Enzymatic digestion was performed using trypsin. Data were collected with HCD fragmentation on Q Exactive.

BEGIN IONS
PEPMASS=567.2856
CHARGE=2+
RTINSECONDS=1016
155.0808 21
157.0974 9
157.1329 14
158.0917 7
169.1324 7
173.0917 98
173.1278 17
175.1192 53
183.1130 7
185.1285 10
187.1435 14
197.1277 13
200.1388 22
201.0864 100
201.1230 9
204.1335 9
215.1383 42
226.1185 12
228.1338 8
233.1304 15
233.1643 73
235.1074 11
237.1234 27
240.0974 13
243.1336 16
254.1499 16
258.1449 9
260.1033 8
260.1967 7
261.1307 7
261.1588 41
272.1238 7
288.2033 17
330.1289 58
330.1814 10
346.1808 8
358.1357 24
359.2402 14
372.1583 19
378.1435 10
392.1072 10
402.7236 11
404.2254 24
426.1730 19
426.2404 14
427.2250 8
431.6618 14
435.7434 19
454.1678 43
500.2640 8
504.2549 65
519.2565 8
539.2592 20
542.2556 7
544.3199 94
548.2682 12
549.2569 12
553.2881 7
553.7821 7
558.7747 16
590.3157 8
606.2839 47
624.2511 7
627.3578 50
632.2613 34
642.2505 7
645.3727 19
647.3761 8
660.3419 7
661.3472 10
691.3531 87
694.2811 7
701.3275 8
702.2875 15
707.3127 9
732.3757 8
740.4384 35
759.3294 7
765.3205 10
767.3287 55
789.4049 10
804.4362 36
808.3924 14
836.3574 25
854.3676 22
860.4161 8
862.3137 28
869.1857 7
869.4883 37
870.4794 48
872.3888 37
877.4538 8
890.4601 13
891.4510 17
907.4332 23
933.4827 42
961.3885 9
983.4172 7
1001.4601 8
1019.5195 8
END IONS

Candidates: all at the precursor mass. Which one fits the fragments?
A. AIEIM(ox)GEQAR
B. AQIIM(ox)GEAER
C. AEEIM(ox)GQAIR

The peptide is AEEIM(ox)GQAIR (C).

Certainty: very strong
Peaks accounted for: 158.0917 y1-NH3, 173.0917 a2, 175.1192 y1, 201.0864 b2, 288.2033 y2, 330.1289 b3, 346.1808 y6 2+, 359.2402 y3, 402.7236 y7 2+, 544.3199 y5, 558.7747 precursor-NH3 2+, 627.3578 y6-CH4SO, 691.3531 y6, 740.4384 y7-CH4SO, 804.4362 y7, 869.4883 y8-CH4SO, 933.4827 y8